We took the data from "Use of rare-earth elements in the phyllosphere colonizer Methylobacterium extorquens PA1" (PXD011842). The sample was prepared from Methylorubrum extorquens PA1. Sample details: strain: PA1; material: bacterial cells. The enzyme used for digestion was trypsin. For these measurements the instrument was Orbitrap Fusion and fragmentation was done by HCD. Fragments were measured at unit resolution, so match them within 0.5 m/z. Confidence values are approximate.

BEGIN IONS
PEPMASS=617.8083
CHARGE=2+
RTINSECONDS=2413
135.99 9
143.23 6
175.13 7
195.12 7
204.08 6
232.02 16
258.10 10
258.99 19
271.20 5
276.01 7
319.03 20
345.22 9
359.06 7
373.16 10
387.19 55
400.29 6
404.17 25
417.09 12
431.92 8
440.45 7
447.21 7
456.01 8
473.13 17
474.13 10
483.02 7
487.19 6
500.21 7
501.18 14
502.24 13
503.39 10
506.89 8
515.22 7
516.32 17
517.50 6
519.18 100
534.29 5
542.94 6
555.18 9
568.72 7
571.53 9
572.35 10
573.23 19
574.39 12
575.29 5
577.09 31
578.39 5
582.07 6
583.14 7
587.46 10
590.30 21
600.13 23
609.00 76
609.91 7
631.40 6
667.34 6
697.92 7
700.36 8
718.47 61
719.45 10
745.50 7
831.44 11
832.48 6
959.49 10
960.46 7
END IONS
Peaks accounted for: y1 +R 175.13; y3 +VL 387.19; y4 +D 502.24; y5 +E 631.40; y6 +S 718.47; y7 +I 831.44; y8 +Q 959.49; b2 +QM(+15.99) 276.01; b3 +Q 404.17; y2-NH3 271.20; y6-H2O 700.36; b2-H2O 258.10; b2-NH3 258.99; b4-NH3 500.21; parent-H2O++ 609.00; y6 isotope 719.45; y7 isotope 832.48; y8 isotope 960.46
Match: QM(+15.99)QISEDVLR
Confidence: 99%
Lower-ranked matches: none
Modifications: oxidation on M2
Theoretical neutral mass: 1233.6023 Da
Precursor mass error: -0.2 ppm
Share of listed intensity explained: 39%
Source protein: Small ribosomal subunit protein bS6 (rpsF, A9W8G4)
Protein's organism: Methylorubrum extorquens
Neutral mass: 1233.602 Da
Residues whose order the peaks leave open: Q1-M2, V8-L9